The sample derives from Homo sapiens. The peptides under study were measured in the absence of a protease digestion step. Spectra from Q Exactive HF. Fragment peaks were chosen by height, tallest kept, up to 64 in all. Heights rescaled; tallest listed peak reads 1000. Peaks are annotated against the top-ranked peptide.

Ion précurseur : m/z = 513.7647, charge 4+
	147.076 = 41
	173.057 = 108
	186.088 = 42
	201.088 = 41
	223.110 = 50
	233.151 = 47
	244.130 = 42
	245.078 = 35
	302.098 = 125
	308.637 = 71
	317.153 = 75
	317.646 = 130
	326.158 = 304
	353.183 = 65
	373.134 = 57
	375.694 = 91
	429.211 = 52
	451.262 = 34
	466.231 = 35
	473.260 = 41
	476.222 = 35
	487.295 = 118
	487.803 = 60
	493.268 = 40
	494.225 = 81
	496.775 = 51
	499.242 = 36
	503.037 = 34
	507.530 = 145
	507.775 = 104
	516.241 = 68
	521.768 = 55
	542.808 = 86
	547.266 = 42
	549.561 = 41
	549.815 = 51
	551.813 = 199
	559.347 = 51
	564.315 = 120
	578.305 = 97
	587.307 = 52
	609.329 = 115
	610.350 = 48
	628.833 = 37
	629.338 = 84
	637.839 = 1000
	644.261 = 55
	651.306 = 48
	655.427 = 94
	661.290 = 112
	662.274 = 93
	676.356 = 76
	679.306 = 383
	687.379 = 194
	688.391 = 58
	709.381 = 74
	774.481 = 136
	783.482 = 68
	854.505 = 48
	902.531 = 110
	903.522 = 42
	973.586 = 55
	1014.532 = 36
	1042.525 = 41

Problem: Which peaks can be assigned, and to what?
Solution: 233.151: y2 +LT, 559.347: y5 +RGI, 774.481: y7 +SK, 902.531: y8 +Q, 973.586: y9 +A, 487.295: y9^2, 551.813: y10^2 +E, 609.329: y11^2 +D, 637.839: y12^2 +G, 687.379: y13^2 +V, 186.088: b2 +GQ, 429.211: b4 +KD, 516.241: b5 +S, 679.306: b6 +Y, 542.808: y10-18^2, 628.833: y12-18^2, 661.290: b6-18, 662.274: b6-17, 651.306: a6, 173.057: GD internal, 201.088: EA internal, 244.130: KD internal, 245.078: DE internal, 302.098: GDE internal, 373.134: GDEA internal, 494.225: KDSY internal

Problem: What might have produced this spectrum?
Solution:
1. GQKDSYVGDEAQSKRGILT - 0.99